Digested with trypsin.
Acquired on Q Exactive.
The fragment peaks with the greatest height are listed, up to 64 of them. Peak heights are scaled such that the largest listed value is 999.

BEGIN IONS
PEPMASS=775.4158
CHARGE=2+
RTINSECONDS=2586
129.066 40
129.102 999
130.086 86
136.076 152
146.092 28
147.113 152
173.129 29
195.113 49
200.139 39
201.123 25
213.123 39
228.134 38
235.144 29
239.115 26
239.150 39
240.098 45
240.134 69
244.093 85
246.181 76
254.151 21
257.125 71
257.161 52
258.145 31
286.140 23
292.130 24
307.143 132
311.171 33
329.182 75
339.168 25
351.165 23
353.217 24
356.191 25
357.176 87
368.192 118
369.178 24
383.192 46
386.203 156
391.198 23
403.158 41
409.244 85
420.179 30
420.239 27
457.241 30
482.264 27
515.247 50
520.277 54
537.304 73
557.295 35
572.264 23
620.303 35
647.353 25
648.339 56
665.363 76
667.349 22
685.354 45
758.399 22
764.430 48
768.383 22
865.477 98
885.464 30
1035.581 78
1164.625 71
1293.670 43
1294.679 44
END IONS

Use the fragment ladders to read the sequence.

The precursor at m/z 775.4158 with charge 2+ has a neutral mass of 1548.817 Da.

y ions read from the C-terminal end; the starting point is water plus a proton (19.018):
y1 147.113: +128.095 = K
y2 246.181: +99.068 = V
y3 409.244: +163.063 = Y
y4 537.304: +128.060 = Q
y5 665.363: +128.059 = Q
y6 764.430: +99.067 = V
y7 865.477: +101.047 = T
y9 1035.581: +170.104 = a gap (could be A + V, or G + L/I, in either order)
y10 1164.625: +129.044 = E
y11 1293.670: +129.045 = E
Beyond the last y ion, up to the whole peptide (MH+): 256.15 = a gap (could be K + Q, in either order)

The b ladder begins at 1.007 (a proton) and is read from the N-terminus:
b(n) 129.066: +128.059 = a gap (could be Q, or A + G, in either order)
b(n) 257.161: +128.095 = K
b(n) 386.203: +129.042 = E
b(n) 515.247: +129.044 = E
b(n) 572.264: +57.017 = G
b(n) 685.354: +113.090 = L/I
b(n) 885.464: +200.110 = a gap (could be L/I + S, or T + V, in either order)

Combined: <gap 128.059>KEEGLTVQQYVK. These steps give only the mass of each gap. L stands for leucine or isoleucine, which have the same mass.

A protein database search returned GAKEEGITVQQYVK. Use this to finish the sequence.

GA accounts for the 128.059 gap (calc. 128.059).
Total: 1548.815 Da calculated, 1548.817 Da from the precursor.

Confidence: 99%
Assigned peaks: 129.102 (y1-H2O) | 386.203 (b4) | 136.076 (imm(Y)) | 147.113 (y1) | 368.192 (b4-H2O) | 865.477 (y7) | 130.086 (y1-NH3) | 409.244 (y3) | 1035.581 (y9) | 665.363 (y5) | 246.181 (y2) | 329.182 (int. AKE) | 537.304 (y4) | 1164.625 (y10) | 257.125 (int. QQ) | 240.134 (b3-NH3) | 648.339 (y5-NH3) | 520.277 (y4-NH3) | 257.161 (b3) | 515.247 (b5) | 764.430 (y6) | 685.354 (b7) | 1294.679 (y11 isotope) | 1293.670 (y11) | 129.066 (b2) | 239.150 (b3-H2O) | 200.139 (int. AK) | 228.134 (int. VQ) | 311.171 (int. AKE-H2O) | 258.145 (int. KE) | 885.464 (b9) | 457.241 (int. TVQQ) | 173.129 (int. TV-CO) | 356.191 (int. VQQ) | 201.123 (int. TV) | 369.178 (b4-NH3) | 292.130 (int. QY) | 572.264 (b6) | 391.198 (int. QYV) | 768.383 (b8-H2O) | 667.349 (b7-H2O)